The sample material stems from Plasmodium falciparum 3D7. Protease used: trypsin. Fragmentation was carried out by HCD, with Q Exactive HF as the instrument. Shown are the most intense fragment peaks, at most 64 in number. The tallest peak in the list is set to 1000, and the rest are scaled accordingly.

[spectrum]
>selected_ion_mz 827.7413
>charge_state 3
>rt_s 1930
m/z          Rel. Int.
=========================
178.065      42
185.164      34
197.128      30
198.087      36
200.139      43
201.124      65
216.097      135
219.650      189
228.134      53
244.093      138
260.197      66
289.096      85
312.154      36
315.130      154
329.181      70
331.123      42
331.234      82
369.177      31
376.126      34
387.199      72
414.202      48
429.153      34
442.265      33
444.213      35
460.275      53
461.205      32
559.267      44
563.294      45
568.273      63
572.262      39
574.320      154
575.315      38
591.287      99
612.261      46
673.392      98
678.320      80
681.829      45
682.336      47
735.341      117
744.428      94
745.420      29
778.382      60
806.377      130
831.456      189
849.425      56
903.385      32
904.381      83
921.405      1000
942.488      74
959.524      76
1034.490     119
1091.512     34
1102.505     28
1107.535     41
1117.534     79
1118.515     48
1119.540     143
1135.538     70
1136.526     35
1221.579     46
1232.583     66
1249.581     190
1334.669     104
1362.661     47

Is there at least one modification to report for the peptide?
Reportable modification: yes; carbamidomethylation on C14.

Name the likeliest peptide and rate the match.
1. RTEGFSGADITNLC[Carbamidomethyl]QSAVNEAIK - 99%

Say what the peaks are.
198.087 TN-H2O internal, 200.139 NL-CO internal, 216.097 TN internal, 228.134 NL internal, 244.093 NE internal, 260.197 y2, 289.096 C[Carbamidomethyl]Q internal, 315.130 NEA internal, 329.181 ITN internal, 331.123 SGAD internal, 331.234 y3, 376.126 C[Carbamidomethyl]QS internal, 387.199 b3, 442.265 y4-H2O, 460.275 y4, 461.205 b9^2, 559.267 b11-H2O^2, 563.294 a5, 568.273 b11^2, 574.320 y5, 591.287 b5, 673.392 y6, 678.320 b6, 681.829 b13^2, 682.336 b13^2 M+1, 735.341 b7, 744.428 y7, 778.382 a8, 806.377 b8, 831.456 y8, 903.385 b9-H2O, 904.381 b9-NH3, 921.405 b9, 942.488 y9-NH3, 959.524 y9, 1034.490 b10, 1102.505 y10-NH3, 1107.535 a11, 1117.534 b11-H2O, 1118.515 b11-NH3, 1119.540 y10, 1135.538 b11, 1221.579 a12, 1249.581 b12, 1334.669 a13, 1362.661 b13

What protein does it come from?
Putative cell division cycle ATPase (PF07_0047, P46468), residues 1133 to 1155.

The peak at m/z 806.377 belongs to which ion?
mz=806.377; ion=b8; description=the first 8 residues (RTEGFSGA), charge 1+